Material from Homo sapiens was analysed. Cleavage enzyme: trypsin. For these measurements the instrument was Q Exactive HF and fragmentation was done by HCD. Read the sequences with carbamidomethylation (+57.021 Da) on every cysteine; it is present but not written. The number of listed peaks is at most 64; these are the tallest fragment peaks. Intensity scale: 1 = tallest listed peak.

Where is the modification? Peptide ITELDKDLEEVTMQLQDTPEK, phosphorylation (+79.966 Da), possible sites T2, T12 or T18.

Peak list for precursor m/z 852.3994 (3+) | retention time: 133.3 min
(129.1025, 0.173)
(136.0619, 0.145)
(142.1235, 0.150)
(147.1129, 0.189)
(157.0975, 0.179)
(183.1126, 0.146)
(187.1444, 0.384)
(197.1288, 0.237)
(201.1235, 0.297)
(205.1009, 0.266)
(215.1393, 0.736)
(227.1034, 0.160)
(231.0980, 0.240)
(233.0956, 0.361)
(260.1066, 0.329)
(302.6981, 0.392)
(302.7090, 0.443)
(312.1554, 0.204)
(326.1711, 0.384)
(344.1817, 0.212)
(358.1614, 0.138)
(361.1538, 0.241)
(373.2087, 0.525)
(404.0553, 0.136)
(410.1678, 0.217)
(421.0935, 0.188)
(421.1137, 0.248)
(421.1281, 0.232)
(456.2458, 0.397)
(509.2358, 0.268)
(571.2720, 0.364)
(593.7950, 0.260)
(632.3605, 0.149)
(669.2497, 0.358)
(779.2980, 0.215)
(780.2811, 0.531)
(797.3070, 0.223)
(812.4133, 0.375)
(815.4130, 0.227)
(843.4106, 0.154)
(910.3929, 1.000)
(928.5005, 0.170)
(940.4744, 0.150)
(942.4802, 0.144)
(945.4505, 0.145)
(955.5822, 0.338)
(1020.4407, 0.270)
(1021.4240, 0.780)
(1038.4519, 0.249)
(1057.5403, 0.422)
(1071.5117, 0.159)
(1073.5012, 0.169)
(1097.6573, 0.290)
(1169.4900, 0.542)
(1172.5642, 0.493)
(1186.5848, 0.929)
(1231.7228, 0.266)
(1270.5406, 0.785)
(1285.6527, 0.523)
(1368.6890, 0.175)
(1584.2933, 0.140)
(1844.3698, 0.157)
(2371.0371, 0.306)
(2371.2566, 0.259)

The ions y5 at 669.2497, y7 at 910.3929 and y9 at 1169.4900 fit T18 and not T12. When tested against y7 at 910.3929, b10 at 1186.5848 and y10 at 1270.5406, the placement at T18 holds and the placement at T2 does not. The modification resides on T18; written in full, ITELDKDLEEVTMQLQDT(+79.97)PEK.

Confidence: 0.99
Peak annotations:
129.1025: y1-H2O
147.1129: y1
183.1126: VT-H2O internal
187.1444: a2
197.1288: b2-H2O
201.1235: VT internal
205.1009: TM-CO internal
215.1393: b2
227.1034: PE internal
231.0980: TE internal
233.0956: TM internal
260.1066: MQ internal
326.1711: b3-H2O
344.1817: b3
358.1614: ELD internal
361.1538: TMQ internal
373.2087: y3
456.2458: y4-H3PO4
571.2720: y5-H3PO4
593.7950: b10^2
669.2497: y5
779.2980: y6-H2O
780.2811: y6-NH3
797.3070: y6
812.4133: y7-H3PO4
815.4130: b7
910.3929: y7
928.5005: b8
940.4744: y8-H3PO4
1020.4407: y8-H2O
1021.4240: y8-NH3
1038.4519: y8
1057.5403: b9
1071.5117: y9-H3PO4
1169.4900: y9
1172.5642: y10-H3PO4
1186.5848: b10
1270.5406: y10
1285.6527: b11
1368.6890: b12-H2O